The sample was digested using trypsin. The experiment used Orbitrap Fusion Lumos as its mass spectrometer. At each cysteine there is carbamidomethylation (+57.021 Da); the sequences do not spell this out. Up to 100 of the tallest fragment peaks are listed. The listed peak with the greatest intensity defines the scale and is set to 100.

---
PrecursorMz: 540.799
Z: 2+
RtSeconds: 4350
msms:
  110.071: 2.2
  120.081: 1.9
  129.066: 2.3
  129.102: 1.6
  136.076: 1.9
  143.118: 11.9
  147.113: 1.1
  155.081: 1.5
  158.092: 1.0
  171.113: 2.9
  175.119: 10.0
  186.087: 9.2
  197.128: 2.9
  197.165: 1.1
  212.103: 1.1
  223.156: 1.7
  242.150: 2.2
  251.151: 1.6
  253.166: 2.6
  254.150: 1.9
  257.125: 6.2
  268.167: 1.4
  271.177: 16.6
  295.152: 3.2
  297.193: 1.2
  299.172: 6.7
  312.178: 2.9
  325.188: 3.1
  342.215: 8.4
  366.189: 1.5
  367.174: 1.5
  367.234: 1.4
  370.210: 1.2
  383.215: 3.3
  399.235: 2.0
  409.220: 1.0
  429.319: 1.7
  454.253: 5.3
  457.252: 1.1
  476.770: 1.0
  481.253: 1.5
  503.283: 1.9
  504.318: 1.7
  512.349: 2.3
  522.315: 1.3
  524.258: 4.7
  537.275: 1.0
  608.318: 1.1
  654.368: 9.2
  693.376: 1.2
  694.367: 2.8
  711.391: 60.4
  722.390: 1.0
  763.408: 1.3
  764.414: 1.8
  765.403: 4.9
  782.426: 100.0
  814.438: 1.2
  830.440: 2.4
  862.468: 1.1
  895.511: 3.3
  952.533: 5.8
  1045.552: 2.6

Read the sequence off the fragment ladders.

Neutral mass 1079.583 Da (precursor m/z 540.799, 2+).

Series: y; read from: C-terminus; start: water plus a proton (19.018):
y1 175.119: +156.101 = R
y2 312.178: +137.059 = H
y3 383.215: +71.037 = A
y4 454.253: +71.038 = A
y6 654.368: +200.115 = a gap that fits L/I + S, or T + V (order open)
y7 711.391: +57.023 = G
y8 782.426: +71.035 = A
y9 895.511: +113.085 = L/I
y10 952.533: +57.022 = G
How far from the last y ion to MH+? 128.06 = a gap that fits Q, or A + G (order open)

For the b series, read from the N-terminus and start from a proton (1.007):
b 129.066: +128.059 = a gap that fits Q, or A + G (order open)
b 186.087: +57.021 = G
b 299.172: +113.085 = L/I
b 370.210: +71.038 = A

So far the sequence reads <gap 128.059>GLAG<gap 200.115>AAHR, with masses in place of the unread parts. Read L as L or I.

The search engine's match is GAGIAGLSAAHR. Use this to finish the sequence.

128.059: GA, 128.059 by calculation
200.115: LS, 200.116 by calculation
Calculated mass 1079.584 Da; observed 1079.583 Da.

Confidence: 99%
Peak assignments:
- 110.071: Imm-H
- 129.066: b2
- 143.118: internal GI-CO
- 158.092: a3
- 171.113: internal GI
- 175.119: y1
- 186.087: b3
- 242.150: internal AGI
- 271.177: a4
- 295.152: y2-NH3
- 299.172: b4
- 312.178: y2
- 342.215: a5
- 366.189: y3-NH3
- 367.174: internal SAAH
- 370.210: b5
- 383.215: y3
- 409.220: b6-H2O
- 454.253: y4
- 476.770: y10++
- 503.283: y11-H2O++
- 524.258: y5-NH3
- 654.368: y6
- 693.376: y7-H2O
- 694.367: y7-NH3
- 711.391: y7
- 764.414: y8-H2O
- 765.403: y8-NH3
- 782.426: y8
- 895.511: y9
- 952.533: y10